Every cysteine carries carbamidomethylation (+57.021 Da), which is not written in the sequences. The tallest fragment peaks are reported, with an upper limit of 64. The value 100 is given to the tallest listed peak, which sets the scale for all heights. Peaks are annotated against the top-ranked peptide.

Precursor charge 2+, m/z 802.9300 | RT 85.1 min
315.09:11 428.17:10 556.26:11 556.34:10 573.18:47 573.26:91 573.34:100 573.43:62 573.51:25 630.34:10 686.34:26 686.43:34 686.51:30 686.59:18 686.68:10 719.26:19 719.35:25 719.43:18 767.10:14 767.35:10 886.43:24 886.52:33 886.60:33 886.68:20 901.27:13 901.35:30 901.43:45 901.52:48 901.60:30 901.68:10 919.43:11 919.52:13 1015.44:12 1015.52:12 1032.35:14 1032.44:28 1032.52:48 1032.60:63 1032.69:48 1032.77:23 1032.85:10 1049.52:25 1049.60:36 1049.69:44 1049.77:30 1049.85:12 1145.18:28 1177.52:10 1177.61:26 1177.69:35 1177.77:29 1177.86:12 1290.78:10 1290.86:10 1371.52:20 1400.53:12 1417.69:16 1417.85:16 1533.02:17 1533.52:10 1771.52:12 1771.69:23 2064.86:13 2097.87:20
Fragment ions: none made
Proposed peptides: unknown

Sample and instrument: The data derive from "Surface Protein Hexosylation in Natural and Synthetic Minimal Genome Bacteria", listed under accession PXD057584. Species in the dataset: Mycoplasmoides genitalium G37 and Mycoplasma mycoides subsp. capri str. GM12. The sample: strain: JCVI-Syn3A; material: membrane-enriched cell fraction; genotype: synthetic minimal genome; medium: SP4 medium with 3 mg/mL maltose; time: stationary phase; extract: trypsin/Lys-C digest, C18 cleanup. Cleaved with trypsin. Recorded on LTQ Orbitrap Velos Pro. MS2 resolution: low (0.5 m/z tolerance).